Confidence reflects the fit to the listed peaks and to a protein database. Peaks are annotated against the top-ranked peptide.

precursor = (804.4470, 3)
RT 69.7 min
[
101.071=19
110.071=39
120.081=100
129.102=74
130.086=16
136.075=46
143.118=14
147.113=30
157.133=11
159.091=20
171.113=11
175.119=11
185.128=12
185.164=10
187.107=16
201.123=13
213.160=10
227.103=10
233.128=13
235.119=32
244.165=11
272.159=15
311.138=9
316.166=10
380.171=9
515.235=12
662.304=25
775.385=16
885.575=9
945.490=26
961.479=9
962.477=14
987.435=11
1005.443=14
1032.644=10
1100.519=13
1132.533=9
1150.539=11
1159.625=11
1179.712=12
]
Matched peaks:
120.081: F immonium
945.490: y8
662.304: y5
159.091: W immonium
775.385: y6
272.159: b3
515.235: y4
244.165: a3
1159.625: y10
175.119: y1
Call: TGLLLLSDPDKVTIGLLFWD[-18.0106]GR
Est. probability: 0.40
Could also be: nothing close
Measured neutral mass: 2410.319 Da

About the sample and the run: Species in the dataset: Homo sapiens and Mycobacterium tuberculosis H37Rv. Sample details: material: exhaled breath condensate; extract: total protein, trypsin digest. The protease used was trypsin. Acquisition instrument: Q Exactive HF-X.